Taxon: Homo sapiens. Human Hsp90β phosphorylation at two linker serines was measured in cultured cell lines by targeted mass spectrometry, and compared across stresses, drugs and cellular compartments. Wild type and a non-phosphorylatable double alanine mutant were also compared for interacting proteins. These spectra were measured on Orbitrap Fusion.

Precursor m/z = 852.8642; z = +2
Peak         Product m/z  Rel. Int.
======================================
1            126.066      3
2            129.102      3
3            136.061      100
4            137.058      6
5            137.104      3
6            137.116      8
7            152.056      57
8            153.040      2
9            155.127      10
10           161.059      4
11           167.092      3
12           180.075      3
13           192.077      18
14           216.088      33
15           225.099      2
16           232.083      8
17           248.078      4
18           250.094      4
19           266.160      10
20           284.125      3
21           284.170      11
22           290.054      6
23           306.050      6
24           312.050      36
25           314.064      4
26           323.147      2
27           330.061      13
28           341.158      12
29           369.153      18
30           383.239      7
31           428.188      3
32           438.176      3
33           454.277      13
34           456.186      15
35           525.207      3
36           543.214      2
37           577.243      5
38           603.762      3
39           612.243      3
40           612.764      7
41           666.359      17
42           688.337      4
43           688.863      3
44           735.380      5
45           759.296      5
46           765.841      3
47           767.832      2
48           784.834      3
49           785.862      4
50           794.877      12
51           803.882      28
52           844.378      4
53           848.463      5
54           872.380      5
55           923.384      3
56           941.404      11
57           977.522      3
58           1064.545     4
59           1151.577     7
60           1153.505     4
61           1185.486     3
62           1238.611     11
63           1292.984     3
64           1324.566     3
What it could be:
#1 SSGHSSSELS(+79.97)PDAVEK(+8.01) (secure)
Mods: phosphorylation on S10 and a heavy SILAC label on K16
Chemical formula: C59[13C]6H106N17[15N]2O32P
Share of listed intensity explained: 40%
Stretches of unproven order: G3-H4, S7-E8, P11-D12
Fragment assignments: 803.882 (precursor-H3PO4(2+)); 369.153 (b4); 666.359 (y6); 456.186 (b5); 454.277 (y4); 341.158 (a4); 1238.611 (y12-H3PO4); 941.404 (b10-H3PO4); 284.170 (y2); 266.160 (y2-H2O); 155.127 (y1); 137.116 (y1-H2O); 1151.577 (y11-H3PO4); 612.764 (b13-H3PO4(2+)); 383.239 (y3); 759.296 (b8); 848.463 (y8-H3PO4); 735.380 (y7-H3PO4); 577.243 (b12-H3PO4(2+)); 872.380 (b9); 688.337 (y13-H3PO4(2+)); 844.378 (a9); 1064.545 (y10-H3PO4); 525.207 (b6-H2O); 438.176 (b5-H2O); 284.125 (internal PDA); 612.243 (b7-H2O); 428.188 (a5); 765.841 (y14(2+)); 543.214 (b6)